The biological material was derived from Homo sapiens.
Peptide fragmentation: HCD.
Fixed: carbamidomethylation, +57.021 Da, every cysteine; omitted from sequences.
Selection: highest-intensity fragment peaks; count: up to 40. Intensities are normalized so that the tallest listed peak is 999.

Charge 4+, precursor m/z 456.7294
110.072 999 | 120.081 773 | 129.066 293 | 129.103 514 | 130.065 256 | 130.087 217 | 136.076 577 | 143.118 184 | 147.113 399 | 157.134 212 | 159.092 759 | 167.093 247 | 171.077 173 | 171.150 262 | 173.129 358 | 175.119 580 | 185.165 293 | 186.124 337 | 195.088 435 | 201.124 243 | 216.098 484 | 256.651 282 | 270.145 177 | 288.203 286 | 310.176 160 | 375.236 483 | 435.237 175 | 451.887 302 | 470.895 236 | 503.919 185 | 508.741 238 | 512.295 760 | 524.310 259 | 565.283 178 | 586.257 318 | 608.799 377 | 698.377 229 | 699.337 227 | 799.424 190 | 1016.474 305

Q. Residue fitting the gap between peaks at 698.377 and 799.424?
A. The gap amounts to 101.047; the matching residue is threonine (T) at residue mass 101.048.

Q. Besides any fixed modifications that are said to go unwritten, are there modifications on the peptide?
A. No modifications to list.

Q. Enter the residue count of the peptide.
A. A total of 16 residues.

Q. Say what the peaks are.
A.
* 110.072 = imm(H)
* 159.092 = imm(W)
* 167.093 = internal GH-CO
* 173.129 = internal SL-CO
* 175.119 = y1
* 195.088 = internal GH
* 201.124 = internal SL
* 216.098 = b2
* 256.651 = y4(2+)
* 288.203 = y2
* 375.236 = y3
* 451.887 = y11(3+)
* 470.895 = y12(3+)
* 503.919 = y13(3+)
* 508.741 = y8(2+)
* 512.295 = y4
* 565.283 = y9(2+)
* 608.799 = y10(2+)
* 698.377 = y5
* 799.424 = y6
* 1016.474 = y8

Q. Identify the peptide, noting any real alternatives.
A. TNVVGHSLGCTWHSLR
How sure: 99%

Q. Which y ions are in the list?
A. y1, y2, y3, y4, y5, y6, y8, y9, y10, y11, y12 and y13.